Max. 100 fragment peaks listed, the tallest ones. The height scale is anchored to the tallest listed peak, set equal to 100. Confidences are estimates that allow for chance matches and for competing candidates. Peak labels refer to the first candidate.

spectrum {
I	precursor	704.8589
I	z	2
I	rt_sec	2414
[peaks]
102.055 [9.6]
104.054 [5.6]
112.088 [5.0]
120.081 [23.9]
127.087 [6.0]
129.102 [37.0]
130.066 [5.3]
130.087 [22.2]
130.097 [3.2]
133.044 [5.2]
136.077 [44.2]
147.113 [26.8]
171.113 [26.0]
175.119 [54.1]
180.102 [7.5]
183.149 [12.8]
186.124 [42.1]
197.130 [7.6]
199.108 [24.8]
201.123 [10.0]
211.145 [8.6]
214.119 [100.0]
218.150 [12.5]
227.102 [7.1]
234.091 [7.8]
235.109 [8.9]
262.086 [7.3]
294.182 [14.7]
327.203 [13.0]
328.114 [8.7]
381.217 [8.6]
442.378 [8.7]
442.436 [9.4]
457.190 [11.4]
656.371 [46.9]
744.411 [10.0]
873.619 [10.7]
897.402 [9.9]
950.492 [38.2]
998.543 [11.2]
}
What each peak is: y1 (147.11) | y2 (218.15) | y3 (381.22) | y8 (950.49) | b2 (199.11) | y1-H2O (129.10) | y1-NH3 (130.09) | y2-NH3 (201.12) | b3-H2O (294.18) | b8-H2O (897.40) | a2 (171.11) | E immonium (102.06) | M immonium (104.05) | Y immonium (136.08)
ID: TPIM[Oxidation]PETEIYAK
ID confidence: fairly high, 90%
Chemical formula: C63H101N13O21S
Calculated monoisotopic mass: 1407.6956 Da
Bond coverage: 5 of 11
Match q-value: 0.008

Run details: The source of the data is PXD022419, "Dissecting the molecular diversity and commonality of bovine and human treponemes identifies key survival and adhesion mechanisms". Sample conditions: material: cell pellet. Protein cleavage by trypsin. The mass spectrometer was Q Exactive.